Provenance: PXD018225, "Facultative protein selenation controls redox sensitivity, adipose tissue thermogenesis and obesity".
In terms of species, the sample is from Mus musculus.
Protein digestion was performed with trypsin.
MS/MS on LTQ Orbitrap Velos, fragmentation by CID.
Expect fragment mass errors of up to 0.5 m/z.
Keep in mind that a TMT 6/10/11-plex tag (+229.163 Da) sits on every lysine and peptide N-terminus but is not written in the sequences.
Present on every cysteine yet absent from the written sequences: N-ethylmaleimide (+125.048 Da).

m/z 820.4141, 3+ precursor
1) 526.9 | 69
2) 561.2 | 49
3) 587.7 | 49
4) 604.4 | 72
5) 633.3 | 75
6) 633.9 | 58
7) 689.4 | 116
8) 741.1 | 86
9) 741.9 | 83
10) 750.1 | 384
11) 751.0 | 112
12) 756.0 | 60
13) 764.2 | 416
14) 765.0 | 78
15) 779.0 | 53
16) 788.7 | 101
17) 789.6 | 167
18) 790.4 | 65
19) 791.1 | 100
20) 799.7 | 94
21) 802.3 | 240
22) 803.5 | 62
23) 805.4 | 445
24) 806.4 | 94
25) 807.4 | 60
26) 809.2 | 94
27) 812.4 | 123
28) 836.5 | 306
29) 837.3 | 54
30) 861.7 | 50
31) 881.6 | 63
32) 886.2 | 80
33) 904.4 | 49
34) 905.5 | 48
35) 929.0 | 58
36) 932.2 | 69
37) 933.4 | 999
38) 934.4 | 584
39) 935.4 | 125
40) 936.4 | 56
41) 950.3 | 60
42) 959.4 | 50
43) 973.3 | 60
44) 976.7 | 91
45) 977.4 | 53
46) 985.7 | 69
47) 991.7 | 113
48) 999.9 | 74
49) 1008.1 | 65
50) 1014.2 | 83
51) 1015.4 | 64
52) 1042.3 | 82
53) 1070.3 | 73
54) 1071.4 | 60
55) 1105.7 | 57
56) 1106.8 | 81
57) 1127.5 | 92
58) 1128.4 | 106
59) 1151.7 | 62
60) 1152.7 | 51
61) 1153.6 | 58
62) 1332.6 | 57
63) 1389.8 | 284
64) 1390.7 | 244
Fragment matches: y4+ = 561.2, y6+ = 689.4, y7+ = 836.5, y8+ = 933.4, y10+ = 1127.5, y19++ = 1042.3, b3+ = 604.4, b4+ = 790.4, b6+ = 904.4, b11+ = 1389.8, b12++ = 764.2, b13++ = 812.4, b14++ = 886.2, b7+ or b17-H2O++ = 991.7, y7+ isotope = 837.3, y8+ isotope = 934.4, b11+ isotope = 1390.7
Leading candidate: FNIWGGSLS[+27.9949]LGHPFGATGCR
Assignment confidence: favoured, 75%
Other candidates: FNIWGGS[+27.9949]LSLGHPFGATGCR, outside chance, 10%; anything else, outside chance, 15%
Positional isomers that this scan does not fully resolve.
From protein: Trifunctional enzyme subunit beta, mitochondrial (Hadhb, Q99JY0)
Protein positions: 418-437